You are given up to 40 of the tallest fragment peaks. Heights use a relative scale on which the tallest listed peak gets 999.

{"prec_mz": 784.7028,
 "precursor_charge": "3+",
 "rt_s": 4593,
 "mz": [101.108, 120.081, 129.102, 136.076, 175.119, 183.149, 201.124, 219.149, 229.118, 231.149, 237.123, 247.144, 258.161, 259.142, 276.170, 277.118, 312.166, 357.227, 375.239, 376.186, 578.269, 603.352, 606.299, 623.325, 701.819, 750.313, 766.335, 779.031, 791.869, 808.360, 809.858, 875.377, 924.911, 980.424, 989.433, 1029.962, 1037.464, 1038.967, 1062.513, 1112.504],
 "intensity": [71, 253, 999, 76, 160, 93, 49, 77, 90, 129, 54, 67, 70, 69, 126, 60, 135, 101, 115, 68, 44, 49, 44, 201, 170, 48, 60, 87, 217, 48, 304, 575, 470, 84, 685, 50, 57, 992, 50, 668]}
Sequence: KFVEVMSEYNATQSDYRER
Estimated confidence: very strong, 99%
Competing matches: none
Elemental formula: C101H154N28O35S | Precursor error: +0.6 ppm | Intensity explained: 78% | From protein: Syntaxin-1A (Stx1a, O35526) | Residues: 126-144 | Observed mass: 2351.087 Da
Peak labels: 175.119 is y1 | 623.325 is y4 | 312.166 is y4^2 | 701.819 is y11^2 | 766.335 is y12^2 | 809.858 is y13^2 | 875.377 is y14^2 | 924.911 is y15^2 | 989.433 is y16^2 | 1038.967 is y17^2 | 1112.504 is y18^2 | 276.170 is b2 | 375.239 is b3 | 603.352 is b5 | 606.299 is y4-NH3 | 808.360 is y6-NH3 | 1037.464 is y8-NH3 | 980.424 is y16-H2O^2 | 1029.962 is y17-H2O^2 | 258.161 is b2-H2O | 259.142 is b2-NH3 | 357.227 is b3-H2O | 101.108 is a1 | 779.031 is parent-NH3^3 | 201.124 is int VE-CO | 219.149 is int FV-CO | 229.118 is int VE | 247.144 is int FV | 376.186 is int FVE | 120.081 is Imm-F | 136.076 is Imm-Y

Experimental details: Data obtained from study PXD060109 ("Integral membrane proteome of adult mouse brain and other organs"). The sample originates from Mus musculus. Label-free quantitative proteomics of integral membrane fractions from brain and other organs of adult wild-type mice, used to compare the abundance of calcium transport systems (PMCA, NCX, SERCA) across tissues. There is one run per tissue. Conditions of this sample: genotype: wild type; material: forebrain; extract: integral membrane fraction (carbonate-extracted); time: adult. The enzyme used for digestion was trypsin.